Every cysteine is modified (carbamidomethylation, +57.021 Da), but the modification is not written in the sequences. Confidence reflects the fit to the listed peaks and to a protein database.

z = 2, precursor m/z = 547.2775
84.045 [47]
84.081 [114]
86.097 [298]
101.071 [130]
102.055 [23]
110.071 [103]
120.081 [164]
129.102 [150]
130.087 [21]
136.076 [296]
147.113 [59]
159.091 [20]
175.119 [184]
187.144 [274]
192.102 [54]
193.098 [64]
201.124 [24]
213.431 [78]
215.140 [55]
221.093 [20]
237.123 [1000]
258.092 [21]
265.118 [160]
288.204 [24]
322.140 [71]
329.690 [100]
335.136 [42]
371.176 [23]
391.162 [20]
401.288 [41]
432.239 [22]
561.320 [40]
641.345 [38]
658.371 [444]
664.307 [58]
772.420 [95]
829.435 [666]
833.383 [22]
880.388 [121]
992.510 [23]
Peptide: TYGNPCLLR
Probability correct: 99%
Molecular formula: C47H76N14O14S | Calculated monoisotopic mass: 1092.5386 Da | Explained intensity: 70% | Bonds covered: 8 of 8 | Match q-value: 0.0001 | Source protein: Kazal-like domain-containing protein (DPMN_037647, A0A9D4MEX0) | Position in protein: 42-50 | Species: Dreissena polymorpha | Observed mass: 1092.540 Da | Order not shown by the fragments: none
Peak assignments: y(1) (175.12), y(2) (288.20), y(3) (401.29), y(4) (561.32), y(5) (658.37), y(5)²⁺ (329.69), y(6) (772.42), y(7) (829.44), y(8) (992.51), b(2) (265.12), b(3) (322.14), y(5)-NH3 (641.35), a(2) (237.12), YG-CO internal (193.10), YG internal (221.09), PC internal (258.09), YGN internal (335.14), PCL internal (371.18), L/I immonium (86.10), Y immonium (136.08)

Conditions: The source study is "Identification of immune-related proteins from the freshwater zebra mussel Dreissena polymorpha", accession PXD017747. Species: Dreissena polymorpha. Digestion: trypsin. MS used: Q Exactive HF.